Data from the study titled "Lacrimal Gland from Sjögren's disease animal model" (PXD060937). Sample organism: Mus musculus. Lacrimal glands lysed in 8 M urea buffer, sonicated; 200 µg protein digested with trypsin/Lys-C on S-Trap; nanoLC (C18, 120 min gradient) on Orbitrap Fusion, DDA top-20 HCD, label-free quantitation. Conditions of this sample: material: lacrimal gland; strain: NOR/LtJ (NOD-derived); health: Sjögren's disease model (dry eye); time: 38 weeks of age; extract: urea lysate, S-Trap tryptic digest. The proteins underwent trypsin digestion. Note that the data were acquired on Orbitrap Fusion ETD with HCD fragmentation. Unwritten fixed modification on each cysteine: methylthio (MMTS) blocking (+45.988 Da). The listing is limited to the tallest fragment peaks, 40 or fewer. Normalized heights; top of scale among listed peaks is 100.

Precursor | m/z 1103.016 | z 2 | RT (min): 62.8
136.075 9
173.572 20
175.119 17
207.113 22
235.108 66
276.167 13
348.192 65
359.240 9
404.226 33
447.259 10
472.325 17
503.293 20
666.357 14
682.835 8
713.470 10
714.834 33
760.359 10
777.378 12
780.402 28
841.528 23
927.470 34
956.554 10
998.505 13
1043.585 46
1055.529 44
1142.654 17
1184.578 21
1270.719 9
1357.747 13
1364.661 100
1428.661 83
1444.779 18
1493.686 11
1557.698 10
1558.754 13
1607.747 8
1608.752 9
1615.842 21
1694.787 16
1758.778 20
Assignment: AYLVSNEPM(+15.99)EGAFNYVQTR (near certain, 99%)
Modifications: oxidation on M9 | Monoisotopic mass: 2204.0208 Da | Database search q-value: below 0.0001 | Protein's organism: Mus musculus | Precursor neutral mass: 2204.017 Da
Explained peaks:
136.075 9 imm. Y
173.572 20 ?
175.119 17 y1
207.113 22 a2
235.108 66 b2
276.167 13 y2
348.192 65 b3
359.240 9 ?
404.226 33 y3
447.259 10 b4
472.325 17 ?
503.293 20 y4
666.357 14 y5
682.835 8 y12-CH4SO++
713.470 10 ?
714.834 33 y12++
760.359 10 b7-NH3
777.378 12 b7
780.402 28 y6
841.528 23 ?
927.470 34 y7
956.554 10 ?
998.505 13 y8
1043.585 46 ?
1055.529 44 y9
1142.654 17 ?
1184.578 21 y10
1270.719 9 ?
1357.747 13 ?
1364.661 100 y12-CH4SO
1428.661 83 y12
1444.779 18 ?
1493.686 11 ?
1557.698 10 y13
1558.754 13 ?
1607.747 8 y14-CH4SO
1608.752 9 y14-CH4SO iso1
1615.842 21 ?
1694.787 16 y15-CH4SO
1758.778 20 y15